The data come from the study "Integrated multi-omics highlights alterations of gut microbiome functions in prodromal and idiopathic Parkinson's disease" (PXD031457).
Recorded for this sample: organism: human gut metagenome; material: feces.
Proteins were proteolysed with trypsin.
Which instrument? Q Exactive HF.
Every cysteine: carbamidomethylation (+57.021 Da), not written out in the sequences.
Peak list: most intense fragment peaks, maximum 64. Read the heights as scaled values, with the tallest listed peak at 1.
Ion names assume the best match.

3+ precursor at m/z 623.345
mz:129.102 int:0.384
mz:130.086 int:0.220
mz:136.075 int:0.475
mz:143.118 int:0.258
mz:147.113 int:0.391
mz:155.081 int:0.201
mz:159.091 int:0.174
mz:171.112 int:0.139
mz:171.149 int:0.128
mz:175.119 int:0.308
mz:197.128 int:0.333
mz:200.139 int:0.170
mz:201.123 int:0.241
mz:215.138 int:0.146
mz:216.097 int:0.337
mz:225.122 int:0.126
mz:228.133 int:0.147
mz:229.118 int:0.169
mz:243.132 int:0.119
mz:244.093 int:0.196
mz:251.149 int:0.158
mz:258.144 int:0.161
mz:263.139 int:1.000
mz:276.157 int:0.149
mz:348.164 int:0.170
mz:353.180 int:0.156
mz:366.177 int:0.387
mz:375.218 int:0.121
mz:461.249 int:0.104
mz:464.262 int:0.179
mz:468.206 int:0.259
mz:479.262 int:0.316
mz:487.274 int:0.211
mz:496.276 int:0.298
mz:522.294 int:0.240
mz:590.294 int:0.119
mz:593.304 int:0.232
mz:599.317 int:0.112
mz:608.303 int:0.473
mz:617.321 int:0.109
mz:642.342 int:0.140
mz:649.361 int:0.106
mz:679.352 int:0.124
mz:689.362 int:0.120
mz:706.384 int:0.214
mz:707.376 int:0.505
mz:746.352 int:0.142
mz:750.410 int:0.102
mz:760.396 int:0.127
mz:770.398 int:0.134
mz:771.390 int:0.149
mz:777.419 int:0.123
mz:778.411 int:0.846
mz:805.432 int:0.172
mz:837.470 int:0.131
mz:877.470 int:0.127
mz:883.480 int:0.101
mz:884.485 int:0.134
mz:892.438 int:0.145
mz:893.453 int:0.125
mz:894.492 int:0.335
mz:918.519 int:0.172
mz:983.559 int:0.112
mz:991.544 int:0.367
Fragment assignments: y1 147.113 | y2 276.157 | y3 375.218 | y4 522.294 | y7 837.470 | y8 894.492 | y9 991.544 | y9++ 496.276 | b2 229.118 | b3 366.177 | b4 479.262 | b5 608.303 | b6 707.376 | b7 778.411 | b8 877.470 | b12++ 617.321 | y1-H2O 129.102 | y1-NH3 130.086 | y2-H2O 258.144 | y9-H2O++ 487.274 | b3-H2O 348.164 | b4-H2O 461.249 | b5-H2O 590.294 | b6-H2O 689.362 | b7-H2O 760.396 | a2 201.123 | a7 750.410 | internal VA-CO 143.118 | internal PG 155.081 | internal VA 171.112 | internal VP 197.128 | internal TL 215.138 | internal LE-H2O 225.122 | internal LE 243.132 | internal HL 251.149
Proposed peptides: {"EVHLEVAVPGTTLFVEK": "99%"}
PTMs: none; Formula: C86H138N20O26; Calculated mass: 1867.0091 Da; Bond coverage: 14 of 16; Precursor neutral mass: 1867.013 Da; Order not fixed by the main ion series: E1-V2